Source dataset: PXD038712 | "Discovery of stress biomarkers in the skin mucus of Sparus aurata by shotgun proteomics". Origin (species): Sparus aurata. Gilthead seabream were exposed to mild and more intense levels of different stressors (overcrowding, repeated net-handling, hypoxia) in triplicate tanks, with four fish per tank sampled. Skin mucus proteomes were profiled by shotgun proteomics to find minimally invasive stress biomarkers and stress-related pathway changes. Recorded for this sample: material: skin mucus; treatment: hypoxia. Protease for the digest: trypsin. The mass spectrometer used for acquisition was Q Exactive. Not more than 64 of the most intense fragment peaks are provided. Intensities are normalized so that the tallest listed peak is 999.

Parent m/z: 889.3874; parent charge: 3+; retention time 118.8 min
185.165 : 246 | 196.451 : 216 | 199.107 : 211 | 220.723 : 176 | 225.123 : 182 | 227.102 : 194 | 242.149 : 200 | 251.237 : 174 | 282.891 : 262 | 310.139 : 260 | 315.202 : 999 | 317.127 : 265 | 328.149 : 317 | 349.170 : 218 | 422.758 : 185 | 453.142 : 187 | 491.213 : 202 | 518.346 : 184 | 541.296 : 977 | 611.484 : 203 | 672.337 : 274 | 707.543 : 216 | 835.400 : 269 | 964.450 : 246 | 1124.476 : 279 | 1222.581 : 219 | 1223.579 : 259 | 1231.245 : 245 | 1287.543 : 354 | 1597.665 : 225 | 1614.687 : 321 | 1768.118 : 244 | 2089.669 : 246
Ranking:
  VLYC[+57.0215]GVC[+57.0215]SLPTEYC[+57.0215]EYMPEPAK [probable, 90%]
Mods: carbamidomethylation on C4, carbamidomethylation on C7 and carbamidomethylation on C14; Theoretical neutral mass: 2665.1573 Da; Error: -6.3 ppm; Intensity explained: 63%; Cleavages seen: 8 of 21; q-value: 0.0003; Protein's organism: Sparus aurata; Precursor neutral mass: 2665.140 Da; Order not fixed by the main ion series: V1-L9, P10-E12, P18-E19, P20-K22
Explained peaks: a2 = 185.165, internal PT = 199.107, internal PE = 227.102, internal PTE-18 = 310.139, y3 = 315.202, internal C[+57.0215]GV = 317.127, internal PTE = 328.149, internal EYC[+57.0215] = 453.142, internal PTEY = 491.213, y5 = 541.296, y6 = 672.337, y7 = 835.400, y8 = 964.450, y9 = 1124.476, y10 = 1287.543, y13-17 = 1597.665, y13 = 1614.687